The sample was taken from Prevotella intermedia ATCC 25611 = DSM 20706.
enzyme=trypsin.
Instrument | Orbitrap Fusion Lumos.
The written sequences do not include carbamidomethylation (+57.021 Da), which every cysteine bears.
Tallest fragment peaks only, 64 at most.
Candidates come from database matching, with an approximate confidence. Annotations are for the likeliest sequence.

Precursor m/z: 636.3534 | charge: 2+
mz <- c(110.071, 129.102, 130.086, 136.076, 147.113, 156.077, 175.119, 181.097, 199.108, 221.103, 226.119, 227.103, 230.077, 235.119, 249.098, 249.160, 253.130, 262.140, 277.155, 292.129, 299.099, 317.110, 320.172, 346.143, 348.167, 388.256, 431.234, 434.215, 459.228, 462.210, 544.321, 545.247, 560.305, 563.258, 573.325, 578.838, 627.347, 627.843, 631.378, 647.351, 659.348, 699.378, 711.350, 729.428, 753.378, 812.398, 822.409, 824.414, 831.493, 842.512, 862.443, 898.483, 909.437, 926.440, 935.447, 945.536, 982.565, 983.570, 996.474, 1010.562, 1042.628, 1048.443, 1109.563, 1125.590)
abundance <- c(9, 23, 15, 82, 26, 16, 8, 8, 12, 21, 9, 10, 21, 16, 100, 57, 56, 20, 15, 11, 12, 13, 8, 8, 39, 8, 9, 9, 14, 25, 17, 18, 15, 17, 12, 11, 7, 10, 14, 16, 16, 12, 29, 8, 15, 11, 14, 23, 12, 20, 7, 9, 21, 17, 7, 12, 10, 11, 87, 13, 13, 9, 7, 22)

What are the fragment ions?
147.113: y1 | 262.140: y2 | 573.325: y5 | 729.428: y6 | 842.512: y7 | 1042.628: y9 | 578.838: y10(2+) | 230.077: b2 | 317.110: b3 | 699.378: b6 | 1010.562: b9 | 1125.590: b10 | 129.102: y1-H2O | 130.086: y1-NH3 | 299.099: b3-H2O | 982.565: a9 | 627.347: precursor-H2O(2+) | 627.843: precursor-NH3(2+) | 983.570: a9+i

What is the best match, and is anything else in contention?
DNSLLRPTIN[Deamidated]K
Confidence in the match: 99%

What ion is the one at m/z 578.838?
m/z 578.838 is labelled y10(2+), which refers to the last 10 residues (NSLLRPTINK), charge 2+.

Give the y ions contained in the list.
y1, y2, y5, y6, y7, y9 and y10.

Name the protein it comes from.
Por secretion system protein (CTM58_08000, A0A2M8TVR2), residues 325 to 335; the same sequence is also encoded elsewhere (other genes: 12).

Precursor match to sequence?
Taking 636.3513 as the calculated m/z, the error equals +3.2 ppm.